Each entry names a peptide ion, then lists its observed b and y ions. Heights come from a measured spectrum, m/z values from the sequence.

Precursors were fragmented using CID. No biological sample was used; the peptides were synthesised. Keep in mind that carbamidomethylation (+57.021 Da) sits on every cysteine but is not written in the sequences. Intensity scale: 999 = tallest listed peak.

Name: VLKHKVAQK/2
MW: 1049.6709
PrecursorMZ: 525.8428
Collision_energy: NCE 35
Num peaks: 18
213.1598 50 b2
239.6604 30 b4^2
275.1714 30 y2
341.2547 70 b3
346.2085 190 y3
355.7190 160 y6^2
419.7665 649 y7^2
445.2769 250 y4
452.7900 210 b8^2
476.3085 250 y8^2
478.3136 40 b4
573.3719 260 y5
606.4086 100 b5
705.4770 100 b6
710.4308 999 y6
776.5141 90 b7
838.5258 210 y7
904.5727 200 b8

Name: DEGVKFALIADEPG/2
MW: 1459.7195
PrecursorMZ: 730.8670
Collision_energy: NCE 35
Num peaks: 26
245.0768 10 b2
302.0983 50 b3
401.1667 70 b4
417.1616 30 y4
487.2713 30 b9^2
488.1987 260 y5
522.7899 20 b10^2
529.2617 20 b5
530.7873 20 y10^2
580.3033 70 b11^2
601.2828 180 y6
608.8323 80 y12^2
644.8246 220 b12^2
673.3535 140 y13^2
676.3301 60 b6
693.3510 100 b13^2
714.3668 130 y7
747.3672 100 b7
785.4039 20 y8
860.4512 200 b8
932.4724 40 y9
973.5353 789 b9
1044.5724 210 b10
1060.5674 70 y10
1159.5994 110 b11
1288.6420 999 b12

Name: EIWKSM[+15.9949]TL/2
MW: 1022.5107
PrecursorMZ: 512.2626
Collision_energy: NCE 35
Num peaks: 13
233.1496 143 y2
243.1339 119 b2
380.1850 48 y3
391.1993 262 y6^2
429.2133 71 b3
446.7153 999 b7^2
447.7413 119 y7^2
467.2170 214 y4
595.3120 166 y5
781.3913 309 y6
791.3756 24 b6
892.4233 48 b7
894.4753 24 y7

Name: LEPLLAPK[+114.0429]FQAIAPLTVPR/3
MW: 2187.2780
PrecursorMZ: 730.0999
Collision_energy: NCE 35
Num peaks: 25
243.1339 48 b2
272.1717 48 y2
341.7159 190 y6^2
371.2401 48 y3
377.2345 48 y7^2
453.2708 48 b4
472.2878 71 y4
533.3244 24 y10^2
566.3548 238 b5
585.3719 48 y5
606.8586 48 y11^2
626.3585 48 b10^2
637.3920 428 b6
661.8770 71 b11^2
682.4246 999 y6
718.4190 143 b12^2
753.4617 405 y7
776.4539 262 y13^2
811.9725 214 y14^2
866.5458 143 y8
868.5145 190 y15^2
909.5298 48 b16^2
925.0565 24 y16^2
937.5829 71 y9
973.5829 262 y17^2

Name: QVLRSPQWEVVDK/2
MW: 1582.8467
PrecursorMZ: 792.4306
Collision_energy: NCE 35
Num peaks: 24
262.1397 250 y2
361.2082 321 y3
460.2766 321 y4
497.3195 143 b4
498.2747 143 b8^2
562.7960 357 b9^2
584.3515 143 b5
589.3192 250 y5
612.3302 321 b10^2
661.8644 143 b11^2
678.8671 107 y11^2
681.4042 36 b6
719.3779 143 b12^2
728.4014 214 y12^2
775.3985 999 y6
809.4628 214 b7
903.4570 36 y7
995.5421 285 b8
1000.5098 143 y8
1087.5419 143 y9
1124.5847 535 b9
1223.6531 428 b10
1322.7216 500 b11
1437.7485 428 b12

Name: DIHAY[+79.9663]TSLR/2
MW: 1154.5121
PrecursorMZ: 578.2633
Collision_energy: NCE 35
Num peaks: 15
175.1190 20 y1
288.2030 10 y2
366.1772 120 b3
375.2350 30 y3
437.2143 50 b4
464.2079 999 y7^2
476.2827 50 y4
491.2075 10 b8^2
520.7499 390 y8^2
680.2440 30 b5
719.3124 170 y5
781.2916 20 b6
790.3495 330 y6
927.4084 50 y7
981.4077 20 b8

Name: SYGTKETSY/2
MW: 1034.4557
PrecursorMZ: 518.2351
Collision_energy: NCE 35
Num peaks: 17
182.0812 150 y1
251.1026 330 b2
269.1132 80 y2
308.1241 30 b3
370.1609 20 y3
393.1874 10 y7^2
409.1718 60 b4
427.6982 50 b8^2
474.7191 30 y8^2
499.2035 30 y4
537.2667 20 b5
627.2985 90 y5
666.3093 30 b6
728.3461 60 y6
767.3570 170 b7
785.3676 999 y7
854.3890 300 b8

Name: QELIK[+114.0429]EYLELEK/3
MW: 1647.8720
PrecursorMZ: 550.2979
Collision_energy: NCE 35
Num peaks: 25
258.1085 60 b2
276.1554 50 y2
316.1867 60 y5^2
363.7109 40 b5^2
371.1925 70 b3
389.2395 190 y3
397.7184 190 y6^2
428.2322 30 b6^2
462.2397 50 y7^2
484.2766 180 b4
509.7638 90 b7^2
518.2820 569 y4
566.3058 30 b8^2
583.3086 749 y8^2
630.8271 70 b9^2
631.3661 999 y5
639.8506 170 y9^2
687.3692 70 b10^2
696.3926 250 y10^2
726.4145 20 b5
751.8905 60 b11^2
760.9139 60 y11^2
794.4294 539 y6
855.4570 30 b6
923.4720 300 y7

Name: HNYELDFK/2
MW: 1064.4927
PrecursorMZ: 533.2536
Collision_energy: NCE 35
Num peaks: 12
252.1091 100 b2
294.1812 659 y2
409.2082 20 y3
415.1725 20 b3
522.2922 50 y4
544.2150 40 b4
651.3348 30 y5
657.2991 30 b5
772.3260 999 b6
814.3981 180 y6
919.3945 60 b7
928.4411 190 y7